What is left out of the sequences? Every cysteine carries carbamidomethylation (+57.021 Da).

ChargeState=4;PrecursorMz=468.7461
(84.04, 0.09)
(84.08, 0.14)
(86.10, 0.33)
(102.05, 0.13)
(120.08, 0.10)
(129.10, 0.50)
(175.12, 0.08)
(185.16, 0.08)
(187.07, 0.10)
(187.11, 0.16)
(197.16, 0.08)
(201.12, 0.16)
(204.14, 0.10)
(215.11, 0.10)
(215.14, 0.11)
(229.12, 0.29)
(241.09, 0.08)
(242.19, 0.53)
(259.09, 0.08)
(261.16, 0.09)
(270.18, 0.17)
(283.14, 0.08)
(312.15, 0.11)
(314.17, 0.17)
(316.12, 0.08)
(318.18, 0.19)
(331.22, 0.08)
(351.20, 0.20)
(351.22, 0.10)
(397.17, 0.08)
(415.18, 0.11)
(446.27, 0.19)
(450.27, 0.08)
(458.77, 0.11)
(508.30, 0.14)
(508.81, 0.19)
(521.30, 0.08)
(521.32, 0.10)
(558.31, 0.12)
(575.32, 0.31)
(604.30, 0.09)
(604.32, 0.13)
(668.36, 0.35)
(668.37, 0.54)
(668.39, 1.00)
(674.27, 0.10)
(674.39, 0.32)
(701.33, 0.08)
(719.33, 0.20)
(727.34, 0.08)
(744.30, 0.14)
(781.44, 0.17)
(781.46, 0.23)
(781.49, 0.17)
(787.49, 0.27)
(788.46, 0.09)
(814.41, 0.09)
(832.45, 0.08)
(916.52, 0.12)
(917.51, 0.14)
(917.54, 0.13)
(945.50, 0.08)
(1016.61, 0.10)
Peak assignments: {"Imm-E-H2O": 84.04, "Imm-K-NH3": 84.08, "Imm-L/I": 86.10, "a(1)": 102.05, "y(1)-H2O": 129.10, "b(2)-H2O": 241.09, "b(2)": 259.09, "b(4)-H2O": 397.17, "b(4)": 415.18, "y(4)": 446.27, "y(8)++": 458.77, "y(9)++": 508.30, "y(5)": 575.32, "y(6)": 674.39, "b(7)": 744.30, "y(8)": 916.52}
Matches: {"EEVGEEAIVELVENGKK": "98%"}
Modified residues: none
Elemental formula: C80H134N20O31
Theoretical neutral mass: 1870.9524 Da
Error: +1.6 ppm
Intensity explained: 27%
Bond coverage: 8 of 16
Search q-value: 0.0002
Stretches of unproven order: V3-G4, E5-A7, E10-L11, N14-K17

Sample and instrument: Material from Homo sapiens was analysed. The peptides come from proteins digested with trypsin. Acquired on TripleTOF 5600.